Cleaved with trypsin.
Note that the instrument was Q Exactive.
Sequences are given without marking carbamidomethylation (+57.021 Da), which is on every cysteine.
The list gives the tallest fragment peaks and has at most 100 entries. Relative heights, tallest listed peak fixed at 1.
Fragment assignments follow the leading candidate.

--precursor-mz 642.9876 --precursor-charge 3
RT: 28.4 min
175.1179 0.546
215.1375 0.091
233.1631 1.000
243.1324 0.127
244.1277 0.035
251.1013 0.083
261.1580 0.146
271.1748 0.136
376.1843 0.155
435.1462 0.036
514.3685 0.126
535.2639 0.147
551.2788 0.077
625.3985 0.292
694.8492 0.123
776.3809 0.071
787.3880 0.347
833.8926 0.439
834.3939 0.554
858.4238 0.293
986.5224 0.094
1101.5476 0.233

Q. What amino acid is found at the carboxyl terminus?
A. It is arginine (R).

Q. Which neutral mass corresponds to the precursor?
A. It is 1925.941 Da, since (m/z − 1.00728) × 3 gives that value.

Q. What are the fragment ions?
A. 175.1179 y1 | 787.3880 y6 | 858.4238 y7 | 986.5224 y8 | 1101.5476 y9 | 551.2788 y9^2 | 694.8492 y12^2 | 776.3809 y13^2 | 833.8926 y14^2 | 261.1580 b2 | 376.1843 b3 | 535.2639 b9^2 | 233.1631 a2 | 244.1277 int. DK | 251.1013 int. YS | 834.3939 y14^2 M+1

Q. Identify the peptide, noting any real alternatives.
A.
  FIDYSSIDKAPEEKER | 99%

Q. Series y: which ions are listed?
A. y1, y6, y7, y8, y9, y12, y13 and y14.

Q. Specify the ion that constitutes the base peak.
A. m/z 233.1631 is labelled a2, which refers to the first 2 residues (FI), charge 1+, minus CO.

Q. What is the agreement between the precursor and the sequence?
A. With a calculated m/z of 642.9863, the error comes to +2.0 ppm.

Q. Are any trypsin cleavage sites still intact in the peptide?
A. Total missed: 2 (after K9 and K14).